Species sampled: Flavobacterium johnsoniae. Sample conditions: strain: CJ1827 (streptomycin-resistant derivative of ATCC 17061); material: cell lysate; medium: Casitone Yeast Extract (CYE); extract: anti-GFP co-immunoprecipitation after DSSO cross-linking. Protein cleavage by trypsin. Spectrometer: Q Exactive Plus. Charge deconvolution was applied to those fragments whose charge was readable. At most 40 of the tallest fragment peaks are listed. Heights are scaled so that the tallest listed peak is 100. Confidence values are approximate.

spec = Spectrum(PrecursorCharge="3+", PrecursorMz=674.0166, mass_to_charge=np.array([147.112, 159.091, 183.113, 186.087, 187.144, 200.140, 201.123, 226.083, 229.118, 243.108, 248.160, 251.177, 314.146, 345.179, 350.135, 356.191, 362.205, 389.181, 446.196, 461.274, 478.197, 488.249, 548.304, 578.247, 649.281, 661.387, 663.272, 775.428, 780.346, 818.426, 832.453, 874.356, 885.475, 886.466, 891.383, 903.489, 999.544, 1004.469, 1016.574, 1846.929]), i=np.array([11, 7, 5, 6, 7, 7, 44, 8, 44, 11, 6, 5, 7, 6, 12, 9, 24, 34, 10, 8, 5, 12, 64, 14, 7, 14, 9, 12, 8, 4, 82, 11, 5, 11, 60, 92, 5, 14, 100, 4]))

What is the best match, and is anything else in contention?
VEYGEANQILAGNISVNTK
Estimated confidence: 0.99

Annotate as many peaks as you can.
  147.112 y1
  186.087 internal AN
  201.123 a2
  229.118 b2
  243.108 internal NQ
  248.160 y2
  314.146 internal ANQ
  345.179 y3-NH3
  350.135 internal EYG
  356.191 internal NQI
  362.205 y3
  461.274 y4
  548.304 y5
  578.247 b5
  649.281 b6
  661.387 y6
  775.428 y7
  832.453 y8
  874.356 b8-NH3
  885.475 y9-H2O
  886.466 y9-NH3
  891.383 b8
  903.489 y9
  999.544 y10-NH3
  1004.469 b9
  1016.574 y10

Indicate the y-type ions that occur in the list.
y1, y2, y3, y4, y5, y6, y7, y8, y9 and y10.

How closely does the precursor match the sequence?
Expected m/z 674.0164; deviation +0.3 ppm.

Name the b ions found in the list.
b2, b5, b6, b8 and b9.